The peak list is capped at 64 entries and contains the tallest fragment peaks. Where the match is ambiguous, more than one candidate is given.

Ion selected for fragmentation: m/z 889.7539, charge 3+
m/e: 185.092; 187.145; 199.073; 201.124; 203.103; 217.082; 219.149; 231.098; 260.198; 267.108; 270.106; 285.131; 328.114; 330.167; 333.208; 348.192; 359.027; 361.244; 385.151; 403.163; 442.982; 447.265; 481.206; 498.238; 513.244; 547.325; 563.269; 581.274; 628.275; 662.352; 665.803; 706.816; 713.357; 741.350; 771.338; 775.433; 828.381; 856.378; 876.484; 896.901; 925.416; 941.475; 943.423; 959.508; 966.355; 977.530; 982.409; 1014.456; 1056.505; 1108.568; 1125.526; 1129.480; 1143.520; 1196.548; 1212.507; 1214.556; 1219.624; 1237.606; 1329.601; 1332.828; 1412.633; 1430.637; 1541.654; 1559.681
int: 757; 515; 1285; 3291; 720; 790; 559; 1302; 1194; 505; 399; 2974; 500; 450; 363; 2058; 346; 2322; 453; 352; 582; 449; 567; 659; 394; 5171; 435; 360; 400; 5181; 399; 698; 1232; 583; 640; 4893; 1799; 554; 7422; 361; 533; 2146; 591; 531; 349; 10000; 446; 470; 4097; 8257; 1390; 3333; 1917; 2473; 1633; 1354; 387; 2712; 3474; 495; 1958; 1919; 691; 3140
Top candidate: TVFVEHDLDSADTEMTTIDWTIK
How sure: 99%
PTMs: none
Chemical formula: C117H179N27O42S
Bond coverage: 19 of 22
Fragment annotation: y8 at 977.530 | y9 at 1108.568 | y7 at 876.484 | y5 at 662.352 | y4 at 547.325 | y6 at 775.433 | b9 at 1056.505 | b12 at 1329.601 | b2 at 201.124 | b14 at 1559.681 | y10 at 1237.606 | b11-H2O at 1196.548 | y3 at 361.244 | b8 at 941.475 | b3 at 348.192 | b13-H2O at 1412.633 | b13 at 1430.637 | b10 at 1143.520 | b7 at 828.381 | b10-H2O at 1125.526 | b11 at 1214.556 | int. TE at 231.098 | int. DT-H2O at 199.073 | b6 at 713.357 | y2 at 260.198 | int. DT at 217.082 | int. TT-H2O at 185.092 | int. TT at 203.103 | b13-H2O^2+ at 706.816 | b14-H2O at 1541.654 | b14-H2O^2+ at 771.338 | int. VEHD at 481.206 | y8-H2O at 959.508 | int. EH at 267.108 | int. DWT-H2O at 385.151 | int. TID at 330.167 | b4 at 447.265 | b10-H2O^2+ at 563.269 | int. FVEH at 513.244 | y10-H2O at 1219.624 | int. DWT at 403.163

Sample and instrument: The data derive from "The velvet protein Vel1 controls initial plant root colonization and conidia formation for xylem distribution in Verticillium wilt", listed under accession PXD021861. Source organism: Verticillium dahliae JR2. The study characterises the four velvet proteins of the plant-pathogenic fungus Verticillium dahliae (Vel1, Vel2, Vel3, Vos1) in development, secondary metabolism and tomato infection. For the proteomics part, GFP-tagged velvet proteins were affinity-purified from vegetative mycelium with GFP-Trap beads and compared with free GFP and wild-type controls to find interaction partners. Mycelium grown 72 h in potato dextrose medium; lysate GFP-Trap pull-down, glycine elution, chloroform-methanol precipitation, RapiGest, trypsin digestion, StageTip cleanup; nanoLC on PepMap C18 50 cm column, Q Exactive HF, HCD, label-free quantification. Recorded for this sample: strain: JR2; material: mycelium; medium: potato dextrose medium; time: 72 h growth; extract: GFP-Trap affinity pull-down. The protein sample was treated with trypsin for digestion. The mass spectrometer was Q Exactive HF. Processing: isotope clusters collapsed and converted to charge 1; other peaks left as measured.